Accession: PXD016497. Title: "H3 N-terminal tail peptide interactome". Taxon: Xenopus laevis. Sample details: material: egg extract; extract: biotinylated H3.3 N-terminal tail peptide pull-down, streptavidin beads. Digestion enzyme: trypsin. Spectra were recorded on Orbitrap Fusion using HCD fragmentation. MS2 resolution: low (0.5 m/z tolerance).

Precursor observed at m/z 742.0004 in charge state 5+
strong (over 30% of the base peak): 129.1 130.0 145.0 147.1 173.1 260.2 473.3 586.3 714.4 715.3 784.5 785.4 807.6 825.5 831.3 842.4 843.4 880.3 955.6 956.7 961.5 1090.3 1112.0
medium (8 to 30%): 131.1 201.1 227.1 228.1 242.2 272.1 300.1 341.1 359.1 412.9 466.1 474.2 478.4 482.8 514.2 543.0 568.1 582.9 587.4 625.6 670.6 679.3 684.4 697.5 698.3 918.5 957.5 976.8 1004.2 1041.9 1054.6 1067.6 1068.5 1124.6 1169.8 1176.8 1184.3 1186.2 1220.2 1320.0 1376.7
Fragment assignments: 842.4: y7; 880.3: b27^3; 955.6: y8; 825.5: b17^2 or y7-NH3; 173.1: b2; 843.4: y7 M+1; 129.1: y1-H2O; 1112.0: b23^2; 473.3: y4; 145.0: a2; 784.5: b24^3; 260.2: y2; 714.4: y6; 586.3: y5; 147.1: y1; 956.7: y8 M+1; 359.1: b4; 272.1: b3; 1068.5: y9; 1067.6: b11; 341.1: b4-H2O; 242.2: y2-H2O; 1124.6: b12; 1320.0: y25^2 or b27^2; 474.2: y4 M+1; 1376.7: y26^2 or b28^2
Sequences that fit:
- TAVSNKPAQGIGKKPATVGN[Deamidated]GEDESAELIQQINVLK (confidence 90%)
- TAVSNKPAQGIGKKPATVGNGEDESAELIQQINVLK via the M+1 peak (confidence 5%)
Mods: deamidation on N20; Molecular formula: C159H269N45O56; Calculated monoisotopic mass: 3704.9585 Da; Mass error: +1.9 ppm; Explained intensity: 53%; Bonds covered: 15 of 35